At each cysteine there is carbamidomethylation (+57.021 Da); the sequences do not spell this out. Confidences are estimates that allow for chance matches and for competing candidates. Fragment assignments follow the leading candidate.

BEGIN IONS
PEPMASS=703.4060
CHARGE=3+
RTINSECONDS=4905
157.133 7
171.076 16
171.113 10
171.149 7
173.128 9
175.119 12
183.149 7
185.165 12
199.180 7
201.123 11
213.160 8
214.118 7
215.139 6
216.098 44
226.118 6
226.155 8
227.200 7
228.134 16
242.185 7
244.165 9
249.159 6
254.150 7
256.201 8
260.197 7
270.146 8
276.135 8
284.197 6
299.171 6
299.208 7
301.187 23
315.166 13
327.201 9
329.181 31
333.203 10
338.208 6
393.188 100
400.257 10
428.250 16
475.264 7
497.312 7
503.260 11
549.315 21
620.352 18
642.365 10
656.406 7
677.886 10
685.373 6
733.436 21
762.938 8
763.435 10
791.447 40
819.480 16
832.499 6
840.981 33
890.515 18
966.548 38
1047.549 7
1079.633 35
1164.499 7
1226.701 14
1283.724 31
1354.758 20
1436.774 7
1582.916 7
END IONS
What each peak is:
* 260.197 = y2
* 819.480 = y8
* 966.548 = y9
* 1079.633 = y10
* 1226.701 = y11
* 1283.724 = y12
* 642.365 = y12++
* 1354.758 = y13
* 677.886 = y13++
* 762.938 = y15++
* 791.447 = y16++
* 840.981 = y17++
* 890.515 = y18++
* 216.098 = b3
* 329.181 = b4
* 428.250 = b5
* 242.185 = y2-H2O
* 475.264 = y9-NH3++
* 301.187 = a4
* 400.257 = a5
* 171.113 = internal GL
* 185.165 = internal IV-CO
* 213.160 = internal IV
* 214.118 = internal VGG
* 228.134 = internal GGL
* 276.135 = internal AGF
* 284.197 = internal AIV
* 299.171 = internal GGLA
* 327.201 = internal VGGL
* 763.435 = y15++ iso1
Rank 1: SGAIVVGGLAGFIFAARGGFIK
Reliability: very strong
Other possibilities: n/a
Mods: none
Formula: C100H158N26O24
Precursor error: +0.9 ppm
Bonds covered: 12 of 21
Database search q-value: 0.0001
Protein's organism: Drosophila melanogaster
Neutral mass: 2107.196 Da
Residues the ladder does not order: S1-A3, G8-L9, A15-F20, I21-K22

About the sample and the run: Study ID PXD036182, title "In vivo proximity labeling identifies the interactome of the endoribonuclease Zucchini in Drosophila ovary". Organism: Drosophila melanogaster. Sample details: material: ovary; genotype: transgenic Zucchini-TurboID; treatment: bait: Zucchini-TurboID; extract: streptavidin-enriched biotinylated peptides. Proteolysis was carried out with trypsin. The instrument in this experiment was Orbitrap Eclipse; ions were fragmented by HCD.